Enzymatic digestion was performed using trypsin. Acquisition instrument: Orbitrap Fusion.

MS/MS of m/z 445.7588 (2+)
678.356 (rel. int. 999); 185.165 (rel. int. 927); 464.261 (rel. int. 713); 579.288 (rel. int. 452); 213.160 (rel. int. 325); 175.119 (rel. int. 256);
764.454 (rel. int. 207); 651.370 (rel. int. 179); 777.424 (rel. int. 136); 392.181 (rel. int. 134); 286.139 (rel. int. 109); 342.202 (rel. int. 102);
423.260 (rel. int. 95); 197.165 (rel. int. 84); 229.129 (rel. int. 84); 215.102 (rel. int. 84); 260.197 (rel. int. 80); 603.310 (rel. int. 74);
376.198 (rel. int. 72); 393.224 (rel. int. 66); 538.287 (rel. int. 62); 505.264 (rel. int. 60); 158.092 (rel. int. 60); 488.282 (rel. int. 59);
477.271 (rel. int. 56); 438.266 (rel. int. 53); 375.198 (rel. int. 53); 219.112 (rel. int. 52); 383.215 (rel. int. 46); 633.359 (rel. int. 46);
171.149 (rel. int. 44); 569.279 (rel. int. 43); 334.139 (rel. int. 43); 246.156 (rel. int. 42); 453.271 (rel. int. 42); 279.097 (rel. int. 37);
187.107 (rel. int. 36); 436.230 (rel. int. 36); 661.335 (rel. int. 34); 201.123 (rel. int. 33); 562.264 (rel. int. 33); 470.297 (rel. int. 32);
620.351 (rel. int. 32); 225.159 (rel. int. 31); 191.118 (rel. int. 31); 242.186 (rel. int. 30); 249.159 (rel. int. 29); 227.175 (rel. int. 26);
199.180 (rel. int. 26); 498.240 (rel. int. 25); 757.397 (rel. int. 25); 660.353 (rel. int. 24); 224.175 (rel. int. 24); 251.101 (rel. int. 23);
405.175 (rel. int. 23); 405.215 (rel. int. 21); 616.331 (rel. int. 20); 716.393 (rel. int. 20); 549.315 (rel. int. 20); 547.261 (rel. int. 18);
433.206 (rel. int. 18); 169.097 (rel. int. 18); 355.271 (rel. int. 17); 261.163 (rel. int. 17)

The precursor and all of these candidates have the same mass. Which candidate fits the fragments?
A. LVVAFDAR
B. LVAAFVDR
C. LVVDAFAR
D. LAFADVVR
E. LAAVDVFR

LVVDAFAR (C). b and y ions matched to peaks: 7 for A, 5 for B, 9 for C, 4 for D and 3 for E.

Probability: 0.99
Fragment matches: y1-NH3 (158.092) | y1 (175.119) | a2 (185.165) | int. VD-CO (187.107) | int. AF-CO (191.118) | b2 (213.160) | int. VD (215.102) | int. AF (219.112) | y2-NH3 (229.129) | y2 (246.156) | int. VDA (286.139) | int. DAF (334.139) | y3-NH3 (376.198) | y3 (393.224) | int. DAFA (405.175) | int. VDAF (433.206) | y4 (464.261) | y5-NH3 (562.264) | y5 (579.288) | y6-NH3 (661.335) | y6 (678.356) | b7 (716.393) | y7 (777.424)
Probable second peptide in the scan: LAHNLAIDLAER, 3+, precursor 445.92. Ions: y3 (375.198) | b4 (436.230) | y4 (488.282) | b5 (549.315) | y5 (603.310) | b6 (620.351)